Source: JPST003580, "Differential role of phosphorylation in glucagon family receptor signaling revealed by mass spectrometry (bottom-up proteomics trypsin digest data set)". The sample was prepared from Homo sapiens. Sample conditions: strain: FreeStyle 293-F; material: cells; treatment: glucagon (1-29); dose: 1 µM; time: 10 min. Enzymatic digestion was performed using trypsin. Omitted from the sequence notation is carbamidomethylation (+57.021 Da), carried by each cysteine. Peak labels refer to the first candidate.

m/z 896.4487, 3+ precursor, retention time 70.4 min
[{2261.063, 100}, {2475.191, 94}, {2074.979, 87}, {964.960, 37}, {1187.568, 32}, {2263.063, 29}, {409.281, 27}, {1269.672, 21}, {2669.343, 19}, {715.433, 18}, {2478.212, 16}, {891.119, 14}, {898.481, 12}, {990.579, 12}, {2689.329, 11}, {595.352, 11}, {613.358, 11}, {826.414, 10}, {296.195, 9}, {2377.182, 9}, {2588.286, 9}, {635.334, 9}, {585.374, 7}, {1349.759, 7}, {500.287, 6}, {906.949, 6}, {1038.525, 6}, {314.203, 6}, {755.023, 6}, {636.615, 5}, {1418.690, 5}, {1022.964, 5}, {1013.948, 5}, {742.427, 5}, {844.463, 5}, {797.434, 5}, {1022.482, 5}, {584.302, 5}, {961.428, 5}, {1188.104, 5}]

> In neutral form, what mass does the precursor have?
Computed: 2686.324 Da. Method: (m/z − 1.00728) × 3.

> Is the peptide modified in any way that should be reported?
None.

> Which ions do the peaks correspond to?
y7 715.43, y8 +E 844.46, y12 1269.67, y12(2+) 635.33, y16(2+) 906.95, y18 +FD 2074.98, y19 +W 2261.06, y20(2+) +L 1187.57, y21 +T 2475.19, y22 +L 2588.29, b3 +VLT 314.20, b8 1038.53, b11 +GHW 1418.69, b17(2+) 1022.48, b3-H2O 296.20, b4-H2O 409.28, b5-H2O 595.35, b6-H2O 742.43

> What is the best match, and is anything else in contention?
VLTLWFDYGHWPDVNEALVEGVK, 0.99

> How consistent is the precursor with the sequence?
The calculated value is m/z 896.4550, and the resulting error is -7.0 ppm.

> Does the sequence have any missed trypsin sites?
Zero missed sites.

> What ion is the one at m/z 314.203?
The peak at m/z 314.203 is b3: the first 3 residues (VLT), charge 1+.